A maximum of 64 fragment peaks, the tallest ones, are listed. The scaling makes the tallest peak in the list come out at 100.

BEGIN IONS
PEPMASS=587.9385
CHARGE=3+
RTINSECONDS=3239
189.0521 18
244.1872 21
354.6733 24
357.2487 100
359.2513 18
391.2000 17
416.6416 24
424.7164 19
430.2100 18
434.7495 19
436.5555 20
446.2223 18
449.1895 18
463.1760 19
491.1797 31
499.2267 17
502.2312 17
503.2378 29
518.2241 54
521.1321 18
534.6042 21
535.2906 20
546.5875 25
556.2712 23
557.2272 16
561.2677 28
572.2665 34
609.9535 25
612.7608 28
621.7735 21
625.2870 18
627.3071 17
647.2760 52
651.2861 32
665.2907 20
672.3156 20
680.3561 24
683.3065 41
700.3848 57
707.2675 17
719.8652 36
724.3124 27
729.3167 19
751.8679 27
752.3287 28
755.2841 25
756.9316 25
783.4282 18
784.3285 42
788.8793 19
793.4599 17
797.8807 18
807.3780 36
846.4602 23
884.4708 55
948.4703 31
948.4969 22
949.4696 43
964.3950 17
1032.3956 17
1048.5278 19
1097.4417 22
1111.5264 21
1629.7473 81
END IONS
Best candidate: MEDKFYTM[+15.9949]DDIPLK
Confidence in the match: high, 90%
Error: -3.7 ppm; Share of listed intensity explained: 22%; Bond coverage: 4 of 13; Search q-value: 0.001; Observed mass: 1760.794 Da; Stretches of unproven order: M1-F5, T7-M8, D9-I11, P12-K14
Ions assigned: y3 at 357.2487, y6 at 700.3848, y8 at 948.4703, y9 at 1111.5264, y9^2 at 556.2712, b5 at 651.2861, y7-64 at 783.4282, y8-64 at 884.4708, y13-17^2 at 807.3780, b7-18^2 at 449.1895

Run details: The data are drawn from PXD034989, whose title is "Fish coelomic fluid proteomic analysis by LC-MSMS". The enzyme used for digestion was trypsin. MS/MS acquired on timsTOF Pro.